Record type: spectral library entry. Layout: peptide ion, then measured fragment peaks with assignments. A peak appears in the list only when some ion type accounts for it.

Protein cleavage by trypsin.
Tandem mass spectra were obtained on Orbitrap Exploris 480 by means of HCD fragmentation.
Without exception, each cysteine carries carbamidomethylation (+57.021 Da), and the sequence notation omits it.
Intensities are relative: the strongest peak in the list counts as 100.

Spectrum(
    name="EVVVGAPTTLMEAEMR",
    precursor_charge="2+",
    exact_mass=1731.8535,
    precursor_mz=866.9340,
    mz_array=[157.097, 171.150, 175.120, 199.143, 201.123, 211.108, 229.118, 256.165, 306.159, 310.176, 327.203, 328.186, 409.243, 466.266, 506.238, 589.781, 635.281, 766.324, 879.404, 980.451, 1081.501, 1160.535, 1161.535, 1178.553, 1249.590, 1306.612, 1405.684, 1504.742],
    intensity_array=[3, 7, 4, 6, 23, 6, 47, 6, 8, 12, 3, 26, 3, 5, 6, 10, 4, 9, 6, 8, 6, 3, 3, 100, 13, 65, 23, 5],
    ann=["VG internal", "VV-CO internal", "y1+", "VV internal", "a2+", "b2-H2O+", "b2+", "VVG internal", "y2+", "b3-H2O+", "VVGA internal", "b3+", "b4-H2O+", "b5-H2O+", "y4+", "y10++", "y5+", "y6+", "y7+", "y8+", "y9+", "y10-H2O+", "y10-NH3+", "y10+", "y11+", "y12+", "y13+", "y14+"]
)
How sure: very strong